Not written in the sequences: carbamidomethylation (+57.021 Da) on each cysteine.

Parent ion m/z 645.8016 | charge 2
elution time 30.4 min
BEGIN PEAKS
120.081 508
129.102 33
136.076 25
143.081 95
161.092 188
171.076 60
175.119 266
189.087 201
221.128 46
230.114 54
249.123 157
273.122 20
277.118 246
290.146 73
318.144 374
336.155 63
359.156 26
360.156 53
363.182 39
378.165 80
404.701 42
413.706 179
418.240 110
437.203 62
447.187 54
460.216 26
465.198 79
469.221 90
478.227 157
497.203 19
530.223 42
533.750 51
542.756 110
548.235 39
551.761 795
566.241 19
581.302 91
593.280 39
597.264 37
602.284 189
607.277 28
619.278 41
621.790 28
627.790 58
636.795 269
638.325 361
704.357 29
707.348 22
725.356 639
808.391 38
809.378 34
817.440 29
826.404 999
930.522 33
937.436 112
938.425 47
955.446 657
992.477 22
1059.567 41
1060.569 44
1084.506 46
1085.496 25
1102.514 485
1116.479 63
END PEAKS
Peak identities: 826.404 y7, 551.761 y9 2+, 955.446 y8, 725.356 y6, 120.081 imm. F, 1102.514 y9, 318.144 b3-H2O, 638.325 y5, 636.795 precursor-H2O 2+, 175.119 y1, 277.118 FE internal, 189.087 b2, 602.284 y10 2+, 161.092 a2, 413.706 y7 2+, 478.227 y8 2+, 249.123 TF internal, 937.436 y8-H2O, 418.240 y3, 542.756 y9-H2O 2+, 581.302 y4, 469.221 y8-H2O 2+, 378.165 TFE internal, 465.198 b4, 290.146 y2, 336.155 b3, 1116.479 b10, 437.203 a4, 171.076 b2-H2O, 447.187 b4-H2O, 360.156 TFE-H2O internal, 938.425 y8-NH3, 221.128 TF-CO internal, 1084.506 y9-H2O, 404.701 y7-H2O 2+, 363.182 y6 2+, 548.235 b5-H2O, 593.280 y10-H2O 2+, 808.391 y7-H2O, 809.378 y7-NH3, 136.076 imm. Y, 1085.496 y9-NH3, 707.348 y6-H2O, 273.122 y2-NH3, 566.241 b5
Leading candidate: STFETSGYKDR
ID confidence: 0.99
Mods: none
Elemental formula: C55H83N15O21
Theoretical neutral mass: 1289.5888 Da
Mass error: -0.1 ppm
Intensity explained: 92%
Cleavages seen: 10 of 10
Protein: pH-responsive protein 1 (PHR1, P43076)
Position in protein: 245-255
Residues whose order the peaks leave open: none

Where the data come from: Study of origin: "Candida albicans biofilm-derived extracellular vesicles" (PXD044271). The biological source of the sample is Candida albicans. Recorded for this sample: strain: SC5314; material: biofilm-derived extracellular vesicles; medium: RPMI 1640 with HEPES; time: 48 h biofilm growth. Enzyme: trypsin. Instrument used: Q Exactive HF.